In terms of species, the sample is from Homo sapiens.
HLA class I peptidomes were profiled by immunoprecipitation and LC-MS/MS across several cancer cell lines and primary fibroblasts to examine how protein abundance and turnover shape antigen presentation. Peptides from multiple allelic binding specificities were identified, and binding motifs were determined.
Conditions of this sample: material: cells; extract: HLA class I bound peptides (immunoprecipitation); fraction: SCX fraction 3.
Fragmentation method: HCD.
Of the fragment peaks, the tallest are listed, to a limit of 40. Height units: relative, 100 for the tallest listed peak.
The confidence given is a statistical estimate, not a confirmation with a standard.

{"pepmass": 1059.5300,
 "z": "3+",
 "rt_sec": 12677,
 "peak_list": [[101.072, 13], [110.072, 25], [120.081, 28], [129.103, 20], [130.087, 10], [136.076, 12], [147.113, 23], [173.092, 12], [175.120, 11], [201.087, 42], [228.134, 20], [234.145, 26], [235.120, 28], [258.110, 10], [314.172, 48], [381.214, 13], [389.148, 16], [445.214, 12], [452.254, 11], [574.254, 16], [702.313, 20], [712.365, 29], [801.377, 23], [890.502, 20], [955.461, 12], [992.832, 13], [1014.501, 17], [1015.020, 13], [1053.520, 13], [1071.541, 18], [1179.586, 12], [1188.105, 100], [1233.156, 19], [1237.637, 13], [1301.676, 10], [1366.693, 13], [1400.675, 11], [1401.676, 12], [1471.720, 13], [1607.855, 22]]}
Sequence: AELMEQVPHIALFC(+57.02)QENRPSIPYAFSK via the M+1 peak
Match probability: 90%
PTMs: carbamidomethylation on C14
Formula: C143H219N37O41S2
Calculated mass: 3174.5631 Da
Share of listed intensity explained: 80%
Bonds covered: 12 of 26
Source protein: Serine/threonine-protein phosphatase 4 regulatory subunit 1 (PPP4R1, Q8TF05)
Stretches of unproven order: A1-E2, P8-I10, A11-I21, P22-Y23
Marked peaks: 147.113 y1+, 234.145 y2+, 381.214 y3+, 452.254 y4+, 712.365 y6+, 1014.501 y17++, 1188.105 y20++, 1237.637 y21++, 1301.676 y22++, 201.087 b2+, 314.172 b3+, 445.214 b4+, 574.254 b5+, 702.313 b6+, 801.377 b7+, 1471.720 b25++, 129.103 y1-H2O+, 130.087 y1-NH3+, 1179.586 y20-NH3++, 173.092 a2+, 1053.520 p-NH3+++, 228.134 int(QV), 235.120 int(PH), 258.110 int(EQ), 389.148 int(MEQ), 101.072 imm Q, 110.072 imm H, 120.081 imm F, 136.076 imm Y